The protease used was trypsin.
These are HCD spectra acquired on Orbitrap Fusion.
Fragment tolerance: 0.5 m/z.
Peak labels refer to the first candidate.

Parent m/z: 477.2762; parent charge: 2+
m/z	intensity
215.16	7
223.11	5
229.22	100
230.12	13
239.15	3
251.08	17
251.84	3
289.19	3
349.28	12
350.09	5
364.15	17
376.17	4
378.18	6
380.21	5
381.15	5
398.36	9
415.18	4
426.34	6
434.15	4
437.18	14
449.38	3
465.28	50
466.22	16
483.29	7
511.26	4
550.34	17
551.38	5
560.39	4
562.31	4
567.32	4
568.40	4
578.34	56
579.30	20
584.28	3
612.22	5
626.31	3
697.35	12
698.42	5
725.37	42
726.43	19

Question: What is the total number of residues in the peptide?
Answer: Length: 8 residues.

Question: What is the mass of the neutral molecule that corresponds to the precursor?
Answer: (m/z − 1.00728) × 2 = 952.538 Da.

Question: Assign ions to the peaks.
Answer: y2 +PL (229.22), y3 +F (376.17), y5 +HL (626.31), b2 +DV (215.16), b4 +LH (465.28), b5 +L (578.34), b6 +F (725.37), b5-H2O (560.39), a5 (550.34), b4 M+1 (466.22), b5 M+1 (579.30), b6 M+1 (726.43)

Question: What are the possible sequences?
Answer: DVLHLFPL (confident, 98%)

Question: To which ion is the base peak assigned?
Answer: m/z 229.22 = y2; the last 2 residues (PL), charge 1+.